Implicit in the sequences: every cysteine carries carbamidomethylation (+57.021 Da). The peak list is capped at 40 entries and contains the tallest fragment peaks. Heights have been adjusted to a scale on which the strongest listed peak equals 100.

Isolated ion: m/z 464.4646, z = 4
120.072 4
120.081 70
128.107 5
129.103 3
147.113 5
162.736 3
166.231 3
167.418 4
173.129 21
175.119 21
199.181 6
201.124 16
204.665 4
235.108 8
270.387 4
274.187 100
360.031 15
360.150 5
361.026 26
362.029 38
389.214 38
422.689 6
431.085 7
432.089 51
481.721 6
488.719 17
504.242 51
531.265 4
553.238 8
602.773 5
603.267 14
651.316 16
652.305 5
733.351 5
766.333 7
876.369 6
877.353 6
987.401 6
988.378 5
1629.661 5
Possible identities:
  VTQGSHHGDGIDFDDVR [very high, 99%]
Mods: none
Molecular formula: C77H115N25O29
Theoretical neutral mass: 1853.8293 Da
Error: +0.0 ppm
Bonds covered: 8 of 16
Protein: N(G),N(G)-dimethylarginine dimethylaminohydrolase 1 (LOC113500184, A0A7E5W7W9)
Matched peaks:
120.072 4 ?
120.081 70 imm. F
128.107 5 ?
129.103 3 ?
147.113 5 ?
162.736 3 ?
166.231 3 ?
167.418 4 ?
173.129 21 a2
175.119 21 y1
199.181 6 ?
201.124 16 b2
204.665 4 ?
235.108 8 ?
270.387 4 ?
274.187 100 y2
360.031 15 ?
360.150 5 ?
361.026 26 ?
362.029 38 ?
389.214 38 y3
422.689 6 ?
431.085 7 ?
432.089 51 ?
481.721 6 ?
488.719 17 b10^2
504.242 51 y4
531.265 4 ?
553.238 8 ?
602.773 5 b12^2
603.267 14 ?
651.316 16 y5
652.305 5 ?
733.351 5 ?
766.333 7 y6
876.369 6 ?
877.353 6 ?
987.401 6 ?
988.378 5 ?
1629.661 5 ?

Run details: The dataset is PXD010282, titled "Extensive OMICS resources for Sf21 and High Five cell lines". The study's record names Spodoptera frugiperda and Trichoplusia ni. Experimental condition: strain: High Five; material: cells; extract: tryptic peptides, high pH reversed-phase prefractionated; method: MaxQuant Andromeda peak list, HCD FTMS. The protease here was trypsin. Note that fragments of known charge are reported as if singly charged.